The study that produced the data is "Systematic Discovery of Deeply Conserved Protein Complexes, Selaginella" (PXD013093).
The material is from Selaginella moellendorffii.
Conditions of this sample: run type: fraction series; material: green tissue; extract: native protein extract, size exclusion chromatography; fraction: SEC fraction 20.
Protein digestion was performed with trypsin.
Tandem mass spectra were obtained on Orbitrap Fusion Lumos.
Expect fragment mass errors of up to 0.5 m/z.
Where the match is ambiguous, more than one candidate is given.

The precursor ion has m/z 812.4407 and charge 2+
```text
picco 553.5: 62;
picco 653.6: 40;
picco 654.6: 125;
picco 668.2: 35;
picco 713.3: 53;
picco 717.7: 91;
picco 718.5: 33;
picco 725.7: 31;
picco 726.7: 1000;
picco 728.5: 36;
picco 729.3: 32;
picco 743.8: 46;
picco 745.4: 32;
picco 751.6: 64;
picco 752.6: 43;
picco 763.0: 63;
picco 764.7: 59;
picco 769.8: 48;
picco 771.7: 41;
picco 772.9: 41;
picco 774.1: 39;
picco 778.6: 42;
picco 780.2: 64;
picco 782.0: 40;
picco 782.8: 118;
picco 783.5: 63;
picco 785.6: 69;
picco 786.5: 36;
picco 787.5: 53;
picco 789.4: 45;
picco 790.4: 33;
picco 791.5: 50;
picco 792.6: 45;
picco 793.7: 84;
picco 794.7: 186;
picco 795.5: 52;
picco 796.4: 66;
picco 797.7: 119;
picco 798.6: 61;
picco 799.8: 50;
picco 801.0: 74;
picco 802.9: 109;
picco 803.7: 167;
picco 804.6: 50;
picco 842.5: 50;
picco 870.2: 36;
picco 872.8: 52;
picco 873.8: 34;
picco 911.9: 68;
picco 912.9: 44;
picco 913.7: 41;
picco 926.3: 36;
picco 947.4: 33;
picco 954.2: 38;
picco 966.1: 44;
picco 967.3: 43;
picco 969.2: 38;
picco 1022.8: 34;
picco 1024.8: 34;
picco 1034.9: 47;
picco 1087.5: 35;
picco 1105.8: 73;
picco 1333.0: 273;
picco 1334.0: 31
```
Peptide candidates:
  GDPSENLEKPIVAVR [high]
Mods: none
Monoisotopic mass: 1622.8628 Da
Precursor error: +2.5 ppm
Explained intensity: 41%
Backbone bonds with an ion: 5 of 14
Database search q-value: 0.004
Observed mass: 1622.867 Da
Fragment ions:
* 654.6 = y6
* 717.7 = y13-H2O²⁺
* 726.7 = y13²⁺
* 782.8 = y7
* 803.7 = precursor-H2O²⁺
* 842.5 = b8
* 911.9 = y8
* 912.9 = y8 isotope
* 1024.8 = y9
* 1333.0 = b13-H2O